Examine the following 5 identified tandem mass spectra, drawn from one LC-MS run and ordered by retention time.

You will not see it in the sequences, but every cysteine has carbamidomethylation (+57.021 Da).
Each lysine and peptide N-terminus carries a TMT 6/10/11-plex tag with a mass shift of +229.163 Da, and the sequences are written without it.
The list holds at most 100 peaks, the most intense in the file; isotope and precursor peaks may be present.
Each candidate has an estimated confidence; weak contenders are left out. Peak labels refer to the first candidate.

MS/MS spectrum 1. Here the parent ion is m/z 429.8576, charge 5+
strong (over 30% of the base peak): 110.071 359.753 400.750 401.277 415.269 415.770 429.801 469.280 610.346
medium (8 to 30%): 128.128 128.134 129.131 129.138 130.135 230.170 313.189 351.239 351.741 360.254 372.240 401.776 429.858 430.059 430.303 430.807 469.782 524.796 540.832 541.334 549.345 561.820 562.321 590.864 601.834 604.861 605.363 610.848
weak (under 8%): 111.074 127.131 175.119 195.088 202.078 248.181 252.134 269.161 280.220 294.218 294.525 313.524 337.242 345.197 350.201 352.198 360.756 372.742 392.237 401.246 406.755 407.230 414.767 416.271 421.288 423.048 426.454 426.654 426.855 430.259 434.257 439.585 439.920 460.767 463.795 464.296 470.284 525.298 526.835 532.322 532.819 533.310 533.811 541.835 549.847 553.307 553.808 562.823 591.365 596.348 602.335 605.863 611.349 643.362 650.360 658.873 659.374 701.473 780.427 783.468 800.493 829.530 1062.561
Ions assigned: 175.119 y1 | 372.240 y4^2 | 800.493 y5 | 400.750 y5^2 | 469.280 y6^2 | 313.189 y6^3 | 533.310 y7^2 | 561.820 y8^2 | 610.346 y9^2 | 407.230 y9^3 | 658.873 y10^2 | 439.585 y10^3 | 294.218 b1^2 | 701.473 b2 | 351.239 b2^2 | 829.530 b3 | 415.269 b3^2 | 463.795 b4^2 | 540.832 b6^2 | 604.861 b7^2 | 783.468 y5-NH3 | 392.237 y5-NH3^2 | 460.767 y6-NH3^2 | 524.796 y7-NH3^2 | 553.307 y8-NH3^2 | 601.834 y9-NH3^2 | 650.360 y10-NH3^2 | 406.755 b3-NH3^2 | 532.322 b6-NH3^2 | 596.348 b7-NH3^2 | 426.454 precursor-NH3^5 | 429.858 precursor^5 | 195.088 internal HG | 252.134 internal PPG | 110.071 imm. H | 230.170 whole tag | 127.131 reporter ion | 128.128 reporter ion | 128.134 reporter ion | 129.131 reporter ion | 129.138 reporter ion | 130.135 reporter ion | 111.074 imm. H iso1 | 313.524 y6^3 iso1 | 351.741 b2^2 iso1 | 372.742 y4^2 iso1 | 415.770 b3^2 iso1 | 416.271 b3^2 iso2 | 426.654 precursor-NH3^5 iso1 | 426.855 precursor-NH3^5 iso2 | 430.059 precursor^5 iso1 | 430.259 precursor^5 iso2 | 439.920 y10^3 iso1 | 464.296 b4^2 iso1 | 469.782 y6^2 iso1 | 470.284 y6^2 iso2 | 525.298 y7-NH3^2 iso1 | 532.819 b6-NH3^2 iso1 | 533.811 y7^2 iso1 | 541.334 b6^2 iso1 | 541.835 b6^2 iso2 | 553.808 y8-NH3^2 iso1 | 562.321 y8^2 iso1 | 562.823 y8^2 iso2 | 602.335 y9-NH3^2 iso1 | 605.363 b7^2 iso1 | 605.863 b7^2 iso2 | 610.848 y9^2 iso1 | 611.349 y9^2 iso2 | 659.374 y10^2 iso1
Peptide call: KNQPPGQHGPNKR
Confidence: confident, 99%
Not ruled out: n/a
Modifications: only the fixed ones

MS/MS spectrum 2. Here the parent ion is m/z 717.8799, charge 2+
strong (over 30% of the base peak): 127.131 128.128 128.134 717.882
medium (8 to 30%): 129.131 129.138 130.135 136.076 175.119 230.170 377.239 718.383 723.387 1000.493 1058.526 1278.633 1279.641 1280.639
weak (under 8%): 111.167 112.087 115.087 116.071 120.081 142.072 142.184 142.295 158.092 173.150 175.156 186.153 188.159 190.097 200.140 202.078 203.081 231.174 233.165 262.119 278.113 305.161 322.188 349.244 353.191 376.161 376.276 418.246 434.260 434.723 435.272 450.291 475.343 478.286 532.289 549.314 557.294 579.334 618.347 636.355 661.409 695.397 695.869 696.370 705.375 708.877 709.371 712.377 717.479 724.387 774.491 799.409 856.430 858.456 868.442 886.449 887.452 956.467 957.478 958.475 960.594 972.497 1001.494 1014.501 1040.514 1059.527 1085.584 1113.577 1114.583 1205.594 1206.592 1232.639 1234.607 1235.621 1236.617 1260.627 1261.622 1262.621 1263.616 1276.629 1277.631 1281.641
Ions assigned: 175.119 y1 | 322.188 y2 | 435.272 y3 | 549.314 y4 | 712.377 y5 | 799.409 y6 | 856.430 y7 | 957.478 y8 | 1058.526 y9 | 377.239 b1 | 478.286 b2 | 579.334 b3 | 636.355 b4 | 723.387 b5 | 886.449 b6 | 1000.493 b7 | 1113.577 b8 | 158.092 y1-NH3 | 305.161 y2-NH3 | 418.246 y3-NH3 | 532.289 y4-NH3 | 1040.514 y9-H2O | 618.347 b4-H2O | 705.375 b5-H2O | 868.442 b6-H2O | 349.244 a1 | 450.291 a2 | 858.456 a6 | 972.497 a7 | 1085.584 a8 | 708.877 precursor-H2O^2 | 717.882 precursor^2 | 278.113 internal YN | 112.087 imm. R-NH3 | 120.081 imm. F | 136.076 imm. Y | 230.170 whole tag | 127.131 reporter ion | 128.128 reporter ion | 128.134 reporter ion | 129.131 reporter ion | 129.138 reporter ion | 130.135 reporter ion | 231.174 whole tag iso1 | 718.383 precursor^2 iso1 | 724.387 b5 iso1 | 887.452 b6 iso1 | 958.475 y8 iso1 | 1001.494 b7 iso1 | 1059.527 y9 iso1 | 1114.583 b8 iso1
Peptide call: FTTGSYNLFR
Confidence: confident, 99%
Not ruled out: n/a
Modifications: only the fixed ones

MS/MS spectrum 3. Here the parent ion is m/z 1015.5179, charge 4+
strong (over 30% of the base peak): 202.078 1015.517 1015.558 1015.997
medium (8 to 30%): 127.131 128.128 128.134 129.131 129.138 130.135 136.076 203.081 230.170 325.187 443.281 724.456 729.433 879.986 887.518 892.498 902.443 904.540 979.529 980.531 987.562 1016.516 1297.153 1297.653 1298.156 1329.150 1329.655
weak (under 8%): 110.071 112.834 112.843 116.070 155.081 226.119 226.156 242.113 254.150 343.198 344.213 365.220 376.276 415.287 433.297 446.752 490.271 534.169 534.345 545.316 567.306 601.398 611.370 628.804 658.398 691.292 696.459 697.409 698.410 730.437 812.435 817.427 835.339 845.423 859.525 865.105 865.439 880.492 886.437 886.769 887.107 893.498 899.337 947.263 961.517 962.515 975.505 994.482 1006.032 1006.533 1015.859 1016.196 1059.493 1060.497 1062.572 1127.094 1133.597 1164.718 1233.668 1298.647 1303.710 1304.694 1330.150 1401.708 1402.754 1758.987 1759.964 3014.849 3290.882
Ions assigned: 376.276 y1 | 433.297 y2 | 534.345 y3 | 697.409 y4 | 812.435 y5 | 975.505 y6 | 1401.708 y10 | 879.986 y11^2 | 1006.032 y13^2 | 1062.572 y14^2 | 1127.094 y15^2 | 1329.150 y18^2 | 886.437 y18^3 | 545.316 b3 | 658.398 b4 | 729.433 b5 | 892.498 b6 | 979.529 b7 | 1133.597 b9 | 1303.710 b11 | 415.287 y2-H2O | 1297.153 y18-CH4SO^2 | 961.517 b7-H2O | 1015.517 precursor^4 | 242.113 internal SPG | 254.150 internal PGV | 325.187 internal PGVA | 534.169 internal PCM[+15.9949]E | 110.071 imm. H | 136.076 imm. Y | 230.170 whole tag | 127.131 reporter ion | 128.128 reporter ion | 128.134 reporter ion | 129.131 reporter ion | 129.138 reporter ion | 130.135 reporter ion | 698.410 y4 iso1 | 730.437 b5 iso1 | 880.492 y11^2 iso1 | 886.769 y18^3 iso1 | 887.107 y18^3 iso2 | 893.498 b6 iso1 | 962.515 b7-H2O iso1 | 980.531 b7 iso1 | 1006.533 y13^2 iso1 | 1297.653 y18-CH4SO^2 iso1 | 1298.156 y18-CH4SO^2 iso2 | 1329.655 y18^2 iso1 | 1330.150 y18^2 iso2
Peptide call: DLSLAYSPGVAVPCM[+15.9949]EIHDKPETVYDYTGK
Confidence: confident, 99%
Not ruled out: n/a
Modifications: oxidation on M15

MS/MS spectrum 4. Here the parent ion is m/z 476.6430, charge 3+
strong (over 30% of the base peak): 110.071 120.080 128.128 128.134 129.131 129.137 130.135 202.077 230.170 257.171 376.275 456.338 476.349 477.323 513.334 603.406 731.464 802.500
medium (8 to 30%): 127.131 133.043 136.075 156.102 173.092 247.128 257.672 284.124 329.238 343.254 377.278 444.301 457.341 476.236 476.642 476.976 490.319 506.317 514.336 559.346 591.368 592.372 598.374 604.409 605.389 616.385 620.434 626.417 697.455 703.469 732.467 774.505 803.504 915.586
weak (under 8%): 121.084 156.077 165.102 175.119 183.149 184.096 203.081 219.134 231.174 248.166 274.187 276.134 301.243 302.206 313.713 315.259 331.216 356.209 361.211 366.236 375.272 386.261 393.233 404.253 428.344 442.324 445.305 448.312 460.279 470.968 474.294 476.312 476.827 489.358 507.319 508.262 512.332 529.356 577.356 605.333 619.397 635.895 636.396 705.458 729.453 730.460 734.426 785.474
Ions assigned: 376.275 y1 | 513.334 y2 | 257.171 y2^2 | 626.417 y3 | 313.713 y3^2 | 697.455 y4 | 343.254 b1 | 456.338 b2 | 603.406 b3 | 731.464 b4 | 802.500 b5 | 915.586 b6 | 785.474 b5-NH3 | 315.259 a1 | 428.344 a2 | 703.469 a4 | 774.505 a5 | 470.968 precursor-NH3^3 | 476.642 precursor^3 | 276.134 internal FQ | 110.071 imm. H | 120.080 imm. F | 230.170 whole tag | 127.131 reporter ion | 128.128 reporter ion | 128.134 reporter ion | 129.131 reporter ion | 129.137 reporter ion | 130.135 reporter ion | 121.084 imm. F iso1 | 231.174 whole tag iso1 | 257.672 y2^2 iso1 | 377.278 y1 iso1 | 457.341 b2 iso1 | 476.976 precursor^3 iso1 | 514.336 y2 iso1 | 604.409 b3 iso1 | 732.467 b4 iso1 | 803.504 b5 iso1
Peptide call: LIFQALHK
Confidence: confident, 99%
Not ruled out: n/a
Modifications: only the fixed ones

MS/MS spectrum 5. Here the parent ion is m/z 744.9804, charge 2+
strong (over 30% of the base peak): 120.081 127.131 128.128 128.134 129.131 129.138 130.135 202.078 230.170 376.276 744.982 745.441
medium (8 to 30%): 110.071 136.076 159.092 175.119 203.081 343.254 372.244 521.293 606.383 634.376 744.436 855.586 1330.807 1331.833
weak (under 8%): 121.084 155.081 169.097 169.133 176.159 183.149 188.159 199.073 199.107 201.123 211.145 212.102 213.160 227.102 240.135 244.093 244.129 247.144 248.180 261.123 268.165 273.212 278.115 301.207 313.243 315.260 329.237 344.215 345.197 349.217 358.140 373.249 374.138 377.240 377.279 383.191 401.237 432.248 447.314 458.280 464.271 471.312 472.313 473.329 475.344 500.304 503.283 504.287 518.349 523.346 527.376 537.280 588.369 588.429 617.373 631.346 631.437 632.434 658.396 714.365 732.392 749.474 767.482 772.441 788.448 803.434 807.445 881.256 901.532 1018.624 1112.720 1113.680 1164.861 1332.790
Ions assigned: 376.276 y1 | 475.344 y2 | 588.429 y3 | 855.586 y6 | 1112.720 y9 | 377.240 b1 | 464.271 b2 | 521.293 b3 | 634.376 b4 | 788.448 b6 | 901.532 b7 | 1113.680 b9 | 503.283 b3-H2O | 606.383 a4 | 744.982 precursor^2 | 268.165 internal GLP | 120.081 imm. F | 230.170 whole tag | 127.131 reporter ion | 128.128 reporter ion | 128.134 reporter ion | 129.131 reporter ion | 129.138 reporter ion | 130.135 reporter ion | 121.084 imm. F iso1 | 377.279 y1 iso1 | 504.287 b3-H2O iso1
Peptide call: FSGLPGLIVK
Confidence: confident, 99%
Not ruled out: n/a
Modifications: only the fixed ones

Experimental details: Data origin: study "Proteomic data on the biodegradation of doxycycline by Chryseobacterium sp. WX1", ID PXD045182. The biological material was derived from Chryseobacterium sp. P567. Conditions of this sample: strain: WX1; material: cells; time: 24 h; medium: doxycycline degradation medium. enzyme=trypsin. Instrument: Orbitrap Exploris 480; fragmentation: HCD.